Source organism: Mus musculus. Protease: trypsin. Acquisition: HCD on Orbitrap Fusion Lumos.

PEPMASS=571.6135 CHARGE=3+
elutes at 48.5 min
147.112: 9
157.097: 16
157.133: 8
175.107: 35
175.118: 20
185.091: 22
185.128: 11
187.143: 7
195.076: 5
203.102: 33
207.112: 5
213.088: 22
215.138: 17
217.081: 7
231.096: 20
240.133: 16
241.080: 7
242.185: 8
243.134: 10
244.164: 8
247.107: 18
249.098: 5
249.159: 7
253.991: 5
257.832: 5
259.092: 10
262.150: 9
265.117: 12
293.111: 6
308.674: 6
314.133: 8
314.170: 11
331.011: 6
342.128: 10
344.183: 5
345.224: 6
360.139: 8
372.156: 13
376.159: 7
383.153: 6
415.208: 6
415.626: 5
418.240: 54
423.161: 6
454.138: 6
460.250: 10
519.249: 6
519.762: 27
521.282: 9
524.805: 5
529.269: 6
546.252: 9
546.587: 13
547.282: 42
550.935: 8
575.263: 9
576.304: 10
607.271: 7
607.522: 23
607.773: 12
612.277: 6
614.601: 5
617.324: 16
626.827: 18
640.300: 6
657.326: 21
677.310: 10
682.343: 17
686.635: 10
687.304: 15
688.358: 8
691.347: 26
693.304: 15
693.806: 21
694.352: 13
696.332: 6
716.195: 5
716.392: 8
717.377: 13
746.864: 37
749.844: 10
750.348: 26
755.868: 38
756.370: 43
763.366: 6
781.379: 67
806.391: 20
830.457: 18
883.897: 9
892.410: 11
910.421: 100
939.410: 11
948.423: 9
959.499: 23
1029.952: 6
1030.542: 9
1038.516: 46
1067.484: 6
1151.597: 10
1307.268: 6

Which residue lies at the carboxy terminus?
R = arginine.

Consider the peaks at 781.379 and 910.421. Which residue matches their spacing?
The match is glutamate (E): gap 129.042, residue mass 129.043.

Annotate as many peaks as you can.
{"175.11": "a2", "175.12": "y1", "185.09": "b2-H2O", "187.14": "internal-TL-CO", "203.10": "b2", "213.09": "internal-TE-H2O", "215.14": "internal-TL", "217.08": "internal-ES", "231.10": "internal-TE", "241.08": "internal-EE-H2O", "242.19": "internal-LK", "259.09": "internal-EE", "314.13": "b3-H2O", "342.13": "internal-TEE-H2O", "360.14": "internal-TEE", "418.24": "y4", "519.76": "y9++", "529.27": "y5-H2O", "547.28": "y5", "575.26": "b10-NH3++", "576.30": "y10++", "626.83": "y11++", "682.34": "y12-H2O++", "691.35": "y12++", "694.35": "y6", "746.86": "y13-H2O++", "755.87": "y13++", "756.37": "y13++ isotope", "763.37": "y7-H2O", "781.38": "y7", "806.39": "y14++", "892.41": "y8-H2O", "910.42": "y8", "1038.52": "y9", "1151.60": "y10"}

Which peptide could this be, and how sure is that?
TTEETLKESFEGSVR, almost certain, 99%

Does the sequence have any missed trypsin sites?
1 left uncut: after K7.

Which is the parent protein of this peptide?
Nucleolin (Ncl, P09405), residues 580 to 594.